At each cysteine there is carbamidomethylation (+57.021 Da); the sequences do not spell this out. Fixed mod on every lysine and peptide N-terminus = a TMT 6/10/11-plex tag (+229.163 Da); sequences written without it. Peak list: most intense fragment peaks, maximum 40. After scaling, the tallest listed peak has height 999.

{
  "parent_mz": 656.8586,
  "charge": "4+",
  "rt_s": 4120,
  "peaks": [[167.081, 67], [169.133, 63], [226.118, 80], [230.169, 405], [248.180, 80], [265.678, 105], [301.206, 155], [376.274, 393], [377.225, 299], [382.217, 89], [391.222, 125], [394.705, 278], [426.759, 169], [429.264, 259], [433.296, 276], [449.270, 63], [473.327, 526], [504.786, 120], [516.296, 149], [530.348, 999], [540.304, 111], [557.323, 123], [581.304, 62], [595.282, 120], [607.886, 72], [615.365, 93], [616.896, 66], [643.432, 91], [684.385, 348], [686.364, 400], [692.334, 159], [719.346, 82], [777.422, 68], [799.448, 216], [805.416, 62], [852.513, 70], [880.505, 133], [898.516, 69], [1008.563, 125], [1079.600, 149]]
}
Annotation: y1 +K = 376.274 | y2 +G = 433.296 | y3 +P = 530.348 | y3++ = 265.678 | y4 +L = 643.432 | b1 +A = 301.206 | b2 +Q = 429.264 | b3 +S = 516.296 | b4 +V = 615.365 | b5-H3PO4 = 684.385 | b7-H3PO4 = 880.505 | b8-H3PO4 = 1008.563 | b9-H3PO4 = 1079.600 | whole tag = 230.169
Proposed sequence: AQSVS(+79.97)PVQAPPPGGSAQLLPGK - secure
Mods: phosphorylation on S5
Formula: C108[13C]8H193N28[15N]2O36P
Calculated mass: 2623.4140 Da
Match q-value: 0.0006
From protein: Protein capicua homolog (CIC, Q96RK0)
Residues: 1809-1830
Organism: Homo sapiens
Precursor neutral mass: 2623.405 Da

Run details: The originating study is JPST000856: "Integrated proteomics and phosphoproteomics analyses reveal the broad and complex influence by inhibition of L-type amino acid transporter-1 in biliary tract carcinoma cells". organism=Homo sapiens. Sample details: strain: KKU-213; material: biliary tract cancer cells; extract: IMAC phosphopeptide enrichment. Enzyme: trypsin. The peptides were measured on Q Exactive.